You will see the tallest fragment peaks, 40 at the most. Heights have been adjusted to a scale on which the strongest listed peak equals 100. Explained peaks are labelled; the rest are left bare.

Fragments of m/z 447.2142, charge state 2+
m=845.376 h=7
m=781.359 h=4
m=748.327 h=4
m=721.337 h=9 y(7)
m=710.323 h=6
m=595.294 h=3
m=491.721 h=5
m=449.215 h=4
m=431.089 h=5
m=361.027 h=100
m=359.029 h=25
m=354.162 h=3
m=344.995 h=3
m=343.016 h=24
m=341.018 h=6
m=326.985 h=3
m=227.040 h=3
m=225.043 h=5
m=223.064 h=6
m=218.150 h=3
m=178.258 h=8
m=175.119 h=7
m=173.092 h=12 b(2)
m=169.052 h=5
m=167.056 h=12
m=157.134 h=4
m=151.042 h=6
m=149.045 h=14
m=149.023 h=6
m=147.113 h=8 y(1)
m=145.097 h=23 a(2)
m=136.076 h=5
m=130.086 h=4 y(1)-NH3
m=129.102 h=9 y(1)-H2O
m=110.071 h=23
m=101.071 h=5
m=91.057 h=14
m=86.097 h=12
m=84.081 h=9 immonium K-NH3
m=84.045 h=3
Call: TAADDSSVK (doubtful, 35%)
Measured neutral mass: 892.414 Da

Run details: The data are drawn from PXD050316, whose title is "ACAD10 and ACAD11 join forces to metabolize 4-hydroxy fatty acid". The sample derives from Homo sapiens. Sample details: material: cell lysate affinity pull-down; extract: anti-HA pull-down. Digest: trypsin. Recorded with HCD fragmentation (instrument: Orbitrap Fusion Lumos).